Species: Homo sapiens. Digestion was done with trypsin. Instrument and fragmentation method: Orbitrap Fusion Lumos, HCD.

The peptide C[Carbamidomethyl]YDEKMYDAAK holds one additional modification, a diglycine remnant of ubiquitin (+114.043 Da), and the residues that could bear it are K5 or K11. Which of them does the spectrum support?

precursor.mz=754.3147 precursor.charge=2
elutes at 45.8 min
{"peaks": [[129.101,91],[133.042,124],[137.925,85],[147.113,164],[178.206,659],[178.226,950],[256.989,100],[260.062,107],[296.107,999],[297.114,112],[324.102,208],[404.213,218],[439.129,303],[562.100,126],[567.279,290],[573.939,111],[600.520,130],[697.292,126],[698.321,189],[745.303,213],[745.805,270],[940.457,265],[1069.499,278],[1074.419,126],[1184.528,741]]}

y4+ at 404.213, y5+ at 567.279 and y6+ at 698.321 will fit K5 but will not fit K11. The modification is located at K5, i.e. C[Carbamidomethyl]YDEK[GG]MYDAAK.

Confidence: very strong, 99%
Annotated peaks: 129.101 y1-H2O+, 133.042 a1+, 147.113 y1+, 296.107 a2+, 324.102 b2+, 404.213 y4+, 439.129 b3+, 567.279 y5+, 698.321 y6+, 745.303 prec-H2O++, 745.805 prec-NH3++, 940.457 y7+, 1069.499 y8+, 1184.528 y9+